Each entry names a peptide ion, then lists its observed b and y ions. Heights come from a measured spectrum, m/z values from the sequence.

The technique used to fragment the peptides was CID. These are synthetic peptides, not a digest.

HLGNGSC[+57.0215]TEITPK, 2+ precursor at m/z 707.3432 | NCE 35
* 1163.536   1000 y(11)+
* 1170.521   365 b(11)+
* 251.150   268 b(2)+
* 1069.473   188 b(10)+
* 956.389   169 b(9)+
* 1276.620   134 y(12)+
* 244.166   130 y(2)+
* 992.472   106 y(9)+
* 1106.515   100 y(10)+
* 345.213   98 y(3)+
* 638.814   79 y(12)++
* 458.297   59 y(4)+
* 935.450   54 y(8)+
* 848.418   45 y(7)+
* 422.215   38 b(4)+
* 585.764   32 b(11)++
* 688.388   25 y(6)+
* 479.236   23 b(5)+
* 587.340   21 y(5)+
* 566.268   19 b(6)+
* 827.346   18 b(8)+
* 726.299   14 b(7)+
* 308.172   10 b(3)+
* 553.761   8 y(10)++
* 634.290   7 b(12)++
* 414.177   6 b(8)++
* 535.240   4 b(10)++
* 582.272   4 y(11)++
* 478.698   3 b(9)++
* 424.713   3 y(7)++
* 1267.574   2 b(12)+
* 283.638   1 b(6)++
* 468.229   1 y(8)++
* 344.697   1 y(6)++

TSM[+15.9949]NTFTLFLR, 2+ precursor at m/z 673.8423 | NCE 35
* 579.802   1000 y(9)++
* 435.271   658 y(3)+
* 796.472   636 y(6)+
* 649.403   608 y(5)+
* 1011.562   424 y(8)+
* 548.355   355 y(4)+
* 897.519   278 y(7)+
* 288.203   211 y(2)+
* 623.318   152 y(10)++
* 551.213   152 b(5)+
* 698.281   147 b(6)+
* 1059.482   117 b(9)+
* 912.413   114 b(8)+
* 1172.566   87 b(10)+
* 450.165   87 b(4)+
* 1158.598   76 y(9)+
* 506.285   35 y(8)++
* 336.122   30 b(3)+
* 799.329   27 b(7)+
* 449.263   15 y(7)++
* 325.205   10 y(5)++

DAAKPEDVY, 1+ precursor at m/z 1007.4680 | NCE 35
* 826.394   1000 b(8)+
* 622.272   876 y(5)+
* 727.326   353 b(7)+
* 892.441   326 y(8)+
* 750.367   244 y(6)+
* 612.299   141 b(6)+
* 821.404   136 y(7)+
* 386.203   38 b(4)+
* 483.256   22 b(5)+
* 525.219   12 y(4)+
* 396.177   9 y(3)+
* 281.150   1 y(2)+

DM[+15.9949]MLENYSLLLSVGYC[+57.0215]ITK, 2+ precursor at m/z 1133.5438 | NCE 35
* 927.460   1000 y(8)+
* 741.360   627 y(6)+
* 1040.544   550 y(9)+
* 1339.627   481 b(11)+
* 1153.629   370 y(10)+
* 1353.745   335 y(12)+
* 840.428   272 y(7)+
* 1226.543   270 b(10)+
* 913.343   156 b(7)+
* 684.339   144 y(5)+
* 521.275   144 y(4)+
* 1630.851   138 y(14)+
* 1113.459   138 b(9)+
* 1266.713   134 y(11)+
* 1516.808   108 y(13)+
* 1759.894   85 y(15)+
* 1582.749   82 b(14)+
* 1426.659   71 b(12)+
* 1002.513   64 y(17)++
* 1000.375   55 b(8)+
* 1525.728   54 b(13)+
* 507.194   42 b(4)+
* 1745.812   39 b(15)+
* 636.237   37 b(5)+
* 750.280   35 b(6)+
* 880.450   34 y(15)++
* 394.110   33 b(3)+
* 758.908   20 y(13)++
* 1872.978   15 y(16)+
* 1905.843   15 b(16)+
* 815.929   14 y(14)++
* 361.245   11 y(3)+
* 577.318   5 y(10)++
* 677.376   4 y(12)++

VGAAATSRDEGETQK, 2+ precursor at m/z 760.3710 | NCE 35
* 829.416   1000 b(9)+
* 1144.523   908 b(12)+
* 691.326   664 y(6)+
* 958.459   649 b(10)+
* 562.283   390 y(5)+
* 1373.629   380 b(14)+
* 1245.571   369 b(13)+
* 376.219   342 y(3)+
* 710.837   320 y(14)++
* 1150.533   286 y(10)+
* 646.807   221 y(12)++
* 682.326   213 y(13)++
* 1049.486   200 y(9)+
* 714.389   177 b(8)+
* 1015.480   164 b(11)+
* 1221.571   153 y(11)+
* 806.353   129 y(7)+
* 611.289   108 y(11)++
* 623.289   90 b(13)++
* 572.765   76 b(12)++
* 687.318   74 b(14)++
* 962.454   70 y(8)+
* 575.770   55 y(10)++
* 299.171   55 b(4)+
* 275.171   48 y(2)+
* 1292.608   43 y(12)+
* 370.208   43 b(5)+
* 505.262   39 y(4)+
* 228.134   28 b(3)+
* 558.288   22 b(7)+
* 471.256   16 b(6)+
* 508.244   11 b(11)++
* 1363.645   10 y(13)+
* 1420.666   7 y(14)+
* 525.247   6 y(9)++
* 481.731   4 y(8)++
* 403.680   1 y(7)++

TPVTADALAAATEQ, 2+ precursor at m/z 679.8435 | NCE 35
* 911.483   1000 b(10)+
* 982.520   996 b(11)+
* 448.204   729 y(4)+
* 519.241   617 y(5)+
* 840.446   587 b(9)+
* 590.278   586 y(6)+
* 377.167   534 y(3)+
* 1212.611   526 b(13)+
* 769.409   485 b(8)+
* 1083.568   278 b(12)+
* 656.325   175 b(7)+
* 703.362   139 y(7)+
* 276.119   135 y(2)+
* 1061.511   91 y(11)+
* 889.426   88 y(9)+
* 298.176   72 b(3)+
* 774.399   65 y(8)+
* 585.288   64 b(6)+
* 470.261   50 b(5)+
* 960.463   35 y(10)+
* 399.224   30 b(4)+
* 1160.579   4 y(12)+
* 199.108   2 b(2)+
* 1257.632   1 y(13)+

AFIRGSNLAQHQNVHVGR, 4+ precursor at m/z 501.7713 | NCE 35
* 595.991   1000 y(16)+++
* 473.752   970 y(8)++
* 573.300   619 y(10)++
* 529.791   382 b(10)++
* 645.014   378 y(17)+++
* 487.255   336 y(13)+++
* 479.916   294 b(13)+++
* 468.268   292 y(4)+
* 488.298   272 b(4)+
* 746.394   257 b(7)+
* 558.296   256 y(15)+++
* 558.625   256 b(15)+++
* 719.371   255 b(13)++
* 331.209   240 y(3)+
* 768.905   218 b(14)++
* 430.243   204 b(8)++
* 465.761   179 b(9)++
* 537.781   173 y(9)++
* 610.655   172 b(17)+++
* 629.842   167 y(11)++
* 591.648   165 b(16)+++
* 859.478   164 b(8)+
* 458.245   137 y(12)+++
* 632.352   130 b(6)+
* 232.140   119 y(2)+
* 598.320   118 b(11)++
* 420.230   82 y(11)+++
* 567.336   82 y(5)+
* 382.536   81 y(10)+++
* 316.170   80 y(8)+++
* 316.679   80 b(6)++
* 681.379   75 y(6)+
* 809.438   72 y(7)+
* 175.119   68 y(1)+
* 405.222   67 y(7)++
* 545.319   66 b(5)+
* 930.516   66 b(9)+
* 219.113   65 b(2)+
* 441.902   55 b(12)+++
* 373.701   45 b(7)++
* 358.857   39 y(9)+++
* 730.379   39 y(13)++
* 837.435   38 b(15)++
* 284.172   36 y(5)++
* 332.197   33 b(3)+
* 399.216   33 b(11)+++
* 662.349   33 b(12)++
* 270.484   30 y(7)+++
* 512.939   29 b(14)+++
* 234.638   26 y(4)++
* 1058.574   22 b(10)+
* 341.193   19 y(6)++
* 156.761   16 y(4)+++
* 273.163   13 b(5)++
* 506.262   13 y(14)+++
* 946.497   9 y(8)+
* 166.108   6 y(3)++
* 893.483   5 y(16)++
* 189.784   2 y(5)+++
* 1074.555   1 y(9)+

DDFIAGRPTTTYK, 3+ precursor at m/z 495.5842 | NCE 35
* 627.846   1000 y(11)++
* 554.311   842 y(10)++
* 462.251   457 y(8)++
* 378.130   322 b(3)+
* 231.061   105 b(2)+
* 562.251   101 b(5)+
* 710.372   93 y(6)+
* 487.241   75 b(9)++
* 388.190   73 b(7)++
* 685.359   61 y(12)++
* 355.690   26 y(6)++
* 433.740   23 y(7)++
* 619.272   19 b(6)+
* 497.769   19 y(9)++
* 310.176   15 y(2)+
* 411.224   12 y(3)+
* 613.319   10 y(5)+
* 775.373   9 b(7)+
* 866.473   8 y(7)+
* 147.113   7 y(1)+
* 512.271   7 y(4)+
* 588.288   4 b(11)++
* 669.820   4 b(12)++
* 307.163   3 y(5)++
* 491.214   3 b(4)+
* 872.426   1 b(8)+
* 923.495   1 y(8)+
* 206.116   1 y(3)++
* 1175.569   1 b(11)+